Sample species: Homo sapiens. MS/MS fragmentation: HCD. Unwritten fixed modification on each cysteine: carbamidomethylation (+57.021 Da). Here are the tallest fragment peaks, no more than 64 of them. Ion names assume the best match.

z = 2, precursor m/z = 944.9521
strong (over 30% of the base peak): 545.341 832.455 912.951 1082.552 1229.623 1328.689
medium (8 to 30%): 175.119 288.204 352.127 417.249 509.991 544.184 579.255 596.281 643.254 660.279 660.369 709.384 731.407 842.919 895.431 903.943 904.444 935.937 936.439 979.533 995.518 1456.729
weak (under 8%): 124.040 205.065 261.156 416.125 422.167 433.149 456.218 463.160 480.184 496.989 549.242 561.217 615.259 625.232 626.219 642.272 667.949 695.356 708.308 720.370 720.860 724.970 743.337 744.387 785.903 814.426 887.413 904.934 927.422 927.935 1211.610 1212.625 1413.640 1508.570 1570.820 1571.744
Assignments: 175.12 [y1 +R], 288.20 [y2 +I], 417.25 [y3 +E], 545.34 [y4 +K], 660.37 [y5 +D], 731.41 [y6 +A], 832.46 [y7 +T], 995.52 [y8 +Y], 1082.55 [y9 +S], 1229.62 [y10 +F], 1328.69 [y11 +V], 785.90 [y13^2 +NQ], 842.92 [y15^2 +GG], 205.07 [b2 +GM(ox)], 433.15 [b5 +GGN], 660.28 [b7 +QV], 1211.61 [y10-18], 720.37 [y12-17^2], 416.13 [b5-17], 544.18 [b6-17], 596.28 [b7-64], 642.27 [b7-18], 643.25 [b7-17], 912.95 [p-64^2], 935.94 [p-18^2], 936.44 [p-17^2]
Assignment: GM(ox)GGNQVFSYTADKEIR (very high, 99%)
Mass error: +5.9 ppm; Share of listed intensity explained: 74%; Bond coverage: 14 of 16; Measured neutral mass: 1887.890 Da; Residues whose order the peaks leave open: G1-M2